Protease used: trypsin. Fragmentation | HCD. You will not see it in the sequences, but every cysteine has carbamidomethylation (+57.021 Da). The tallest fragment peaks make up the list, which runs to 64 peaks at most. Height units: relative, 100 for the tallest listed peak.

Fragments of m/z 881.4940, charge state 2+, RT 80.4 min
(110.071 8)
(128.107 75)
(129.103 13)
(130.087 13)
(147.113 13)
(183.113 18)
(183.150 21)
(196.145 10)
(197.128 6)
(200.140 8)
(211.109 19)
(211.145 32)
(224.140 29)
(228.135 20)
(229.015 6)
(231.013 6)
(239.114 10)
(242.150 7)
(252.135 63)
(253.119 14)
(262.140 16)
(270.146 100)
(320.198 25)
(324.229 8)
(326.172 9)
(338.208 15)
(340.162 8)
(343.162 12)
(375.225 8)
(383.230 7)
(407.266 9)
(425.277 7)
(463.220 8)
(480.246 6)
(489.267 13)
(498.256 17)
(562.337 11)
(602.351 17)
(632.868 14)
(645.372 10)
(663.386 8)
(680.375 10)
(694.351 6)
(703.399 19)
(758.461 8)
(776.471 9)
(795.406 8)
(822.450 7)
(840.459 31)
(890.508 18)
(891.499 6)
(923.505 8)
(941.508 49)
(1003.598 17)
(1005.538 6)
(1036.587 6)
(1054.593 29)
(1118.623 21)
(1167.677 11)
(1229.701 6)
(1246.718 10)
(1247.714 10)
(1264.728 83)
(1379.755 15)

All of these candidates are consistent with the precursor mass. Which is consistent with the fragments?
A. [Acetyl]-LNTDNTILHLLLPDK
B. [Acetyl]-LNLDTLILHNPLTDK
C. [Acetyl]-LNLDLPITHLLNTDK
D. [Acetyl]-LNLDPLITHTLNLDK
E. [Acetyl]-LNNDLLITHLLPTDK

(D)
b and y ions matched to peaks: 3 for A, 8 for B, 12 for C, 16 for D and 3 for E.

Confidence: secure
Interpreted peaks: 270.146: b2 | 1264.728: y11 | 128.107: a1 | 252.135: b2-H2O | 941.508: y8 | 211.145: internal PL | 840.459: y7 | 1054.593: y9 | 183.150: internal PL-CO | 228.135: internal NL | 703.399: y6 | 498.256: b4 | 602.351: y5 | 262.140: y2 | 1379.755: y12 | 253.119: b2-NH3 | 632.868: y11++ | 129.103: y1-H2O | 489.267: y4 | 130.087: y1-NH3 | 147.113: y1 | 343.162: internal NLD | 1167.677: y10 | 562.337: internal PLITH | 239.114: internal TH | 1247.714: y11-H2O iso1 | 1246.718: y11-H2O | 326.172: internal LDP | 324.229: internal PLI | 375.225: y3 | 200.140: internal NL-CO | 110.071: H immonium | 923.505: y8-H2O | 663.386: internal PLITHT | 340.162: internal THT | 242.150: a2 | 383.230: b3 | 425.277: internal PLIT | 822.450: y7-H2O | 480.246: b4-H2O | 1036.587: y9-H2O